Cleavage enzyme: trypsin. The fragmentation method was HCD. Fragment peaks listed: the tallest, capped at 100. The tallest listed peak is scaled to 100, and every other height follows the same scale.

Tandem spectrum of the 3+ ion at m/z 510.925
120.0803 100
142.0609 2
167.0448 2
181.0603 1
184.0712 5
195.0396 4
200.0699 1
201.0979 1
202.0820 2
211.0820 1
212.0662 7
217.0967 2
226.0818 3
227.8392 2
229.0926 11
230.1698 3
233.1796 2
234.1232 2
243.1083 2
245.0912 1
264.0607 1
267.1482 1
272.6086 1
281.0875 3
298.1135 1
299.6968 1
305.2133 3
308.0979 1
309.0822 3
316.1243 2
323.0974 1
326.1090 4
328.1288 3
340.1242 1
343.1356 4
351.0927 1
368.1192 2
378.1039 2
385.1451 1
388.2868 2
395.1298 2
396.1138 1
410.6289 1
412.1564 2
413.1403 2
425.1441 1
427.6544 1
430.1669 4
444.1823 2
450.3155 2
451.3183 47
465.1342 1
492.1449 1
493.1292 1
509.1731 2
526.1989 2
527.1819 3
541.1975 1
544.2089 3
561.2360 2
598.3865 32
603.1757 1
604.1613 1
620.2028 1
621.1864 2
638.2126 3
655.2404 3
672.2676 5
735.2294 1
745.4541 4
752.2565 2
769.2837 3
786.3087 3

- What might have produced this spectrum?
  * NNNSNQNFFK(+304.21) (confidence 99%)

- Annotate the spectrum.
  120.08 imm(F), 184.07 int NS-H2O, 201.10 a2, 202.08 int NS, 211.08 b2-H2O, 212.07 b2-NH3, 229.09 b2, 243.11 int NQ, 298.11 int NNS-H2O, 299.70 y2^2+, 305.21 tag ion, 316.12 int NNS, 326.11 b3-NH3, 343.14 b3, 412.16 b4-H2O, 413.14 b4-NH3, 430.17 b4, 444.18 int NSNQ, 451.32 y1, 526.20 b5-H2O, 527.18 b5-NH3, 544.21 b5, 598.39 y2, 655.24 b6-NH3, 672.27 b6, 745.45 y3, 769.28 b7-NH3, 786.31 b7

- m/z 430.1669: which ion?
  It is b4 at m/z 430.1669: the first 4 residues (NNNS), charge 1+.

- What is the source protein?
  General vesicular transport factor p115 (USO1, O60763), residues 242 to 251.